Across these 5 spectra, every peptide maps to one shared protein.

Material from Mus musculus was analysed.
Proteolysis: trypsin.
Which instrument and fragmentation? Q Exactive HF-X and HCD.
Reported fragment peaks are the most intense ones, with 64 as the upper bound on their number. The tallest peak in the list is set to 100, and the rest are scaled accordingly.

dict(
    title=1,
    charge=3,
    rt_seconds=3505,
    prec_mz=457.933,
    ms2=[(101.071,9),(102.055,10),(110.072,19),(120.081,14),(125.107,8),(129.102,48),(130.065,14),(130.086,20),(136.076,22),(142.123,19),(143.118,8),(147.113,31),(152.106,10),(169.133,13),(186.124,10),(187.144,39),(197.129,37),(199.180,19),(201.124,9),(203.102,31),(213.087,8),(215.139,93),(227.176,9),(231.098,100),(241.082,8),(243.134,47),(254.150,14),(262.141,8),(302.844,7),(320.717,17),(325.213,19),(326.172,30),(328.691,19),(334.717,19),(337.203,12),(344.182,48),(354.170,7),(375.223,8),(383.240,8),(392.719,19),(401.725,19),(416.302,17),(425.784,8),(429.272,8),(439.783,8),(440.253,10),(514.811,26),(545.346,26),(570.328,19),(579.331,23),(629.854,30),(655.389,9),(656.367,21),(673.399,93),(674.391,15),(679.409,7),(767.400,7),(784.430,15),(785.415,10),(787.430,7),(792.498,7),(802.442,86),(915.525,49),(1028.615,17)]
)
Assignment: LTELLEQERLK
Confidence: very high, 99%
Marked peaks: 101.071 immonium Q, 102.055 immonium E, 129.102 y1-H2O, 130.086 y1-NH3, 147.113 y1, 187.144 a2, 197.129 b2-H2O, 199.180 LL-CO internal, 203.102 TE-CO internal, 213.087 TE-H2O internal, 215.139 b2, 227.176 LL internal, 231.098 TE internal, 243.134 EL internal, 326.172 b3-H2O, 328.691 y5-NH3(2+), 337.203 y5(2+), 344.182 b3, 392.719 y6-H2O(2+), 401.725 y6(2+), 416.302 y3, 514.811 y8(2+), 545.346 y4, 570.328 y9-H2O(2+), 579.331 y9(2+), 629.854 y10(2+), 655.389 y5-H2O, 656.367 y5-NH3, 673.399 y5, 784.430 y6-H2O, 785.415 y6-NH3, 802.442 y6, 915.525 y7, 1028.615 y8

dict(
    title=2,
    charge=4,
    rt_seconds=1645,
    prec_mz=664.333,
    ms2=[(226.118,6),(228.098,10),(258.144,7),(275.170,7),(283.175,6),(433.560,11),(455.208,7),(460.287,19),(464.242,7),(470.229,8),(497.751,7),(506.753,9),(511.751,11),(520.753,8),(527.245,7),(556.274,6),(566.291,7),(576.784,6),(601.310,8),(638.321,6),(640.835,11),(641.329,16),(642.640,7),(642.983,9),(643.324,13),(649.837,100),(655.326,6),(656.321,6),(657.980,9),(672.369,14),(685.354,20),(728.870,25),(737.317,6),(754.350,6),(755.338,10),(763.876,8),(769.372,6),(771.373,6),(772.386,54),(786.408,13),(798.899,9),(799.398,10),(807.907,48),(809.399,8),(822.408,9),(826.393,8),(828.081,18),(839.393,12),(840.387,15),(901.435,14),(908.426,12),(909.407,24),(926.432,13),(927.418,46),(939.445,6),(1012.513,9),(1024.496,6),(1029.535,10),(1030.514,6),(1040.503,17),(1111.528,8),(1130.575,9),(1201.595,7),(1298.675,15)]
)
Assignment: ATPRPDSN(deam)SLASSAPATKDNPDGKQK
Confidence: high, 95%
Marked peaks: 258.144 y2-NH3, 275.170 y2, 433.560 y12(3+), 455.208 b9-H2O(2+), 460.287 y4, 506.753 y9-NH3(2+), 511.751 b10-H2O(2+), 520.753 b10(2+), 556.274 b11(2+), 601.310 y11(2+), 638.321 b6, 640.835 y12-H2O(2+), 641.329 y12-NH3(2+), 649.837 y12(2+), 672.369 y6, 685.354 y13(2+), 728.870 y14(2+), 754.350 b16-NH3(2+), 763.876 y15-NH3(2+), 769.372 y7-NH3, 772.386 y15(2+), 786.408 y7, 798.899 y16-H2O(2+), 799.398 y16-NH3(2+), 807.907 y16(2+), 828.081 y24(3+), 840.387 b8, 901.435 y8, 909.407 b9-H2O, 926.432 b19-NH3(2+), 927.418 b9, 1012.513 y9-NH3, 1029.535 y9, 1040.503 b10, 1111.528 b11, 1130.575 y10, 1298.675 y12

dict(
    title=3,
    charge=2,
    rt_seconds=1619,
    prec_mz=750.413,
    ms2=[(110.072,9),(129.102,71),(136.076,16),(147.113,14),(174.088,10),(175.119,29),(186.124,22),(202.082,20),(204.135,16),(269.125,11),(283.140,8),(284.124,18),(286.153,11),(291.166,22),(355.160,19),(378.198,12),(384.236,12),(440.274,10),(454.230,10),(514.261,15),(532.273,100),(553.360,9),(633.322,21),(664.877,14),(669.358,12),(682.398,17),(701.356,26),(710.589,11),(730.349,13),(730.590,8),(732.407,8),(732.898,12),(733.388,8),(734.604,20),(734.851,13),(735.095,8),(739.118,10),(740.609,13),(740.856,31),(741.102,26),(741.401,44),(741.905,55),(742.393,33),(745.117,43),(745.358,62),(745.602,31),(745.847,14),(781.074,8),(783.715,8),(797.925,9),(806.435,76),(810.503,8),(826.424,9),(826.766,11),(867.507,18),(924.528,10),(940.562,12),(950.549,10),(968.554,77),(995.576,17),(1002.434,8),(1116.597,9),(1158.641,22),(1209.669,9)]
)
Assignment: QVRPVSTVTPGSSGK
Confidence: very high, 99%
Marked peaks: 129.102 y1-H2O, 147.113 y1, 186.124 y2-H2O, 204.135 y2, 291.166 y3, 378.198 y4, 384.236 b3, 514.261 y6-H2O, 532.273 y6, 633.322 y7, 741.401 p-H2O(2+), 741.905 p-NH3(2+), 867.507 b8, 940.562 a9, 950.549 b9-H2O, 968.554 b9, 1116.597 y12, 1209.669 b12

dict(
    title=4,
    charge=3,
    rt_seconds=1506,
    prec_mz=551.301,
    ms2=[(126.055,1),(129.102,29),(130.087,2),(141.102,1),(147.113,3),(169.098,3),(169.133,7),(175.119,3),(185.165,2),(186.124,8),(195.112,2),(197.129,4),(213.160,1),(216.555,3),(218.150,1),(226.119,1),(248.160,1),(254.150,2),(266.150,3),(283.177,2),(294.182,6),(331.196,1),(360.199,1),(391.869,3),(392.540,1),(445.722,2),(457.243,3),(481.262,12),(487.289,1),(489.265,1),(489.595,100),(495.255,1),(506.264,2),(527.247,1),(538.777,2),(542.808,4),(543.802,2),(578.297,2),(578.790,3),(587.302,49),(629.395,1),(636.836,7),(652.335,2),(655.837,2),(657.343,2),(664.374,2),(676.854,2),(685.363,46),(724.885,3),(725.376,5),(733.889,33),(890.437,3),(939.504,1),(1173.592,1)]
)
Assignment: GKPPVPN(deam)STVSARGQR
Confidence: very high, 98%
Marked peaks: 169.098 b2-NH3, 169.133 PV-CO internal, 175.119 y1, 186.124 b2, 195.112 PP internal, 197.129 PV internal, 266.150 b3-NH3, 283.177 b3, 294.182 PPV internal, 360.199 y3, 457.243 y13(3+), 481.262 y9(2+), 489.595 y14(3+), 506.264 PPVPN(deam) internal, 538.777 y10(2+), 578.297 y11-H2O(2+), 578.790 y11-NH3(2+), 587.302 y11(2+), 636.836 y12(2+), 657.343 y6-NH3, 676.854 y13-NH3(2+), 685.363 y13(2+), 724.885 y14-H2O(2+), 725.376 y14-NH3(2+), 733.889 y14(2+), 1173.592 y11

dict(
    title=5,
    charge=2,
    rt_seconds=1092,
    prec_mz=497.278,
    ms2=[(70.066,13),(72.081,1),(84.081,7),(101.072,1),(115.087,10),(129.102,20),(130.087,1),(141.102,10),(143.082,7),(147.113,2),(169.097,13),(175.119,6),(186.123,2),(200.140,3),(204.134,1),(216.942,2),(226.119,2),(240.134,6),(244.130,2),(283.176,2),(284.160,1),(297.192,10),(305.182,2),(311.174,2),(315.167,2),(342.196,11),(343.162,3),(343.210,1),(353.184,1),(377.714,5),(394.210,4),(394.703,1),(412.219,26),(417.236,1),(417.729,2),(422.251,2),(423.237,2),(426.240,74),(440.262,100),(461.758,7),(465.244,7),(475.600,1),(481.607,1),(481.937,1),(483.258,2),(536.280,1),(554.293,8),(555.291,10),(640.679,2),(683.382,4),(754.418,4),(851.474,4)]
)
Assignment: AAPAKDPPAR
Confidence: very high, 99%
Marked peaks: 70.066 immonium P, 84.081 immonium K-NH3, 115.087 a2, 141.102 AP-CO internal, 143.082 b2, 169.097 AP internal, 175.119 y1, 200.140 AK internal, 240.134 b3, 244.130 KD internal, 283.176 a4, 297.192 PAK internal, 311.174 b4, 315.167 AKD internal, 342.196 y6(2+), 343.210 y3, 377.714 y7(2+), 412.219 PAKD internal, 417.236 y8-H2O(2+), 417.729 y8-NH3(2+), 422.251 y4-H2O, 423.237 y4-NH3, 426.240 y8(2+), 440.262 y4, 461.758 y9(2+), 536.280 b6-H2O, 554.293 b6, 555.291 y5, 683.382 y6, 754.418 y7, 851.474 y8

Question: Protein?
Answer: Treacle protein (Tcof1, O08784).

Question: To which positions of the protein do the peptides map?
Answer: AAPAKDPPAR (225-234), QVRPVSTVTPGSSGK (445-459), GKPPVPNSTVSARGQR (715-730), ATPRPDSNSLASSAPATKDNPDGKQK (1065-1090), LTELLEQERLK (1163-1173).

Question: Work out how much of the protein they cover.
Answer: 78 of 1320 residues covered (6%).